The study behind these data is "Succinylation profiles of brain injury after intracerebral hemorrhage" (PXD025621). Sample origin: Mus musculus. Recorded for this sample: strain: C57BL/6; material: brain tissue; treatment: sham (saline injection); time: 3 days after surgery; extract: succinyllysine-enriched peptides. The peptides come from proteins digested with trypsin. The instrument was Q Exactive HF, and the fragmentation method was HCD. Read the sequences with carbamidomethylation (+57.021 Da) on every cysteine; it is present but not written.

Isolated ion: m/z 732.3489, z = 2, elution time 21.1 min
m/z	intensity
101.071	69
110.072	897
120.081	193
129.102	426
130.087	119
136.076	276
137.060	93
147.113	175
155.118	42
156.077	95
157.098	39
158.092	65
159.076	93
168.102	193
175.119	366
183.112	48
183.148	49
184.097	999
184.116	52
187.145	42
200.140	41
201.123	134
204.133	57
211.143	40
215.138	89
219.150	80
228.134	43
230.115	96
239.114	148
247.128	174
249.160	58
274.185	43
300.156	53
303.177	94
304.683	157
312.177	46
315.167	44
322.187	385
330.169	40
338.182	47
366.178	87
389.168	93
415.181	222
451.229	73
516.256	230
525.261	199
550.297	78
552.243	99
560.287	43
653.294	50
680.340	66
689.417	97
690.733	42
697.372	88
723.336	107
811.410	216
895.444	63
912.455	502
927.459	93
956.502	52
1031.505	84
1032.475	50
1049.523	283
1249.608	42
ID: DAK[Succinyl]HTNFVEFR
Est. probability: 99%
Modifications: succinylation on K3 | Molecular formula: C65H94N18O21 | Calculated mass: 1462.6841 Da | Explained intensity: 52% | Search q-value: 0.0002 | Order not shown by the fragments: D1-K3
Interpreted peaks:
175.119 y1
322.187 y2
451.229 y3
550.297 y4
697.372 y5
811.410 y6
912.455 y7
1049.523 y8
525.261 y8++
415.181 b3
552.243 b4
653.294 b5
158.092 y1-NH3
680.340 y5-NH3
895.444 y7-NH3
1031.505 y8-H2O
1032.475 y8-NH3
516.256 y8-H2O++
159.076 a2
723.336 precursor-H2O++
239.114 internal-HT
300.156 internal-AK[Succinyl]
338.182 internal-K[Succinyl]H-CO
366.178 internal-K[Succinyl]H
110.072 immonium H
120.081 immonium F